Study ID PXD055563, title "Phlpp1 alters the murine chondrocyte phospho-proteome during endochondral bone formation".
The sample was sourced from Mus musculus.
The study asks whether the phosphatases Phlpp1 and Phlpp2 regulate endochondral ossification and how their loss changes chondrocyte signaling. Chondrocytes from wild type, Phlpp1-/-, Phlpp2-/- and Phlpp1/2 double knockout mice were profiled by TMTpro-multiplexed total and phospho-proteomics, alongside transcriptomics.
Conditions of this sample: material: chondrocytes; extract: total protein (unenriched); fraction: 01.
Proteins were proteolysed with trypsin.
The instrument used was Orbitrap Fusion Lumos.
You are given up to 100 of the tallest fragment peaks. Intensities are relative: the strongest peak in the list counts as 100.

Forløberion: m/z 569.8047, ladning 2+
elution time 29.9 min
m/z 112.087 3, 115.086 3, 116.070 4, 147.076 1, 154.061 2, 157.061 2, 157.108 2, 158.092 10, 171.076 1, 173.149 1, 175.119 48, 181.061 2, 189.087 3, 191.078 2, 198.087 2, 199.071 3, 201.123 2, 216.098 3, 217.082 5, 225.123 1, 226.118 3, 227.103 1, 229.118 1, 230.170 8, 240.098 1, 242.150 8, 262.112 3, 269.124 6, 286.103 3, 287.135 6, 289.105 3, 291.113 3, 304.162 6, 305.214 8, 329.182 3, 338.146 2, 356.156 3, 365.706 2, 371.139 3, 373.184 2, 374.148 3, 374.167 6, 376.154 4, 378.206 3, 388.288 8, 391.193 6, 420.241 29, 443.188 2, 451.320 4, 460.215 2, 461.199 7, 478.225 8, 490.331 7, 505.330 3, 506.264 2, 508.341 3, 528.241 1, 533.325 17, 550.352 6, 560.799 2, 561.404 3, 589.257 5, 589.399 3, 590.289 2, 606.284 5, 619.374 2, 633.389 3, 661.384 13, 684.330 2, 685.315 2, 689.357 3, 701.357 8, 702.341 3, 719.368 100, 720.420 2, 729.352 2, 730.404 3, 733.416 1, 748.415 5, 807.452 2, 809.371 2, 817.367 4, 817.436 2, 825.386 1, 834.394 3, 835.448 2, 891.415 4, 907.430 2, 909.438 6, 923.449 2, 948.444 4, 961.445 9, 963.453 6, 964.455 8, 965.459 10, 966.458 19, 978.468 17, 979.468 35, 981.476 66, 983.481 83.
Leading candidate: (+304.21)-DLQSSER
Probability correct: 99%
Modifications: a TMTpro tag on the N-terminus
Chemical formula: C40[13C]7H80N12[15N]2O18
Theoretical neutral mass: 1137.5951 Da
Precursor mass error: -0.2 ppm
Cleavages seen: 6 of 6
From protein: Serine/arginine repetitive matrix protein 2 (Srrm2, Q8BTI8)
Protein positions: 2663-2669
Order taken from the database: none
Labelled peaks: 112.087 (immonium R-NH3); 157.108 (y(1)-H2O); 158.092 (y(1)-NH3); 175.119 (y(1)); 189.087 (SE-CO internal); 198.087 (QS-H2O internal); 199.071 (SE-H2O internal); 216.098 (QS internal); 217.082 (SE internal); 242.150 (LQ internal); 287.135 (y(2)-NH3); 304.162 (y(2)); 305.214 (intact tag); 329.182 (LQS internal); 373.184 (y(3)-H2O); 374.167 (y(3)-NH3); 391.193 (y(3)); 420.241 (b(1)); 460.215 (y(4)-H2O); 461.199 (y(4)-NH3); 478.225 (y(4)); 505.330 (a(2)); 533.325 (b(2)); 560.799 (precursor-H2O++); 589.257 (y(5)-NH3); 606.284 (y(5)); 633.389 (a(3)); 661.384 (b(3)); 701.357 (y(6)-H2O); 702.341 (y(6)-NH3); 719.368 (y(6)); 720.420 (a(4)); 730.404 (b(4)-H2O); 748.415 (b(4)); 807.452 (a(5)); 817.436 (b(5)-H2O); 835.448 (b(5))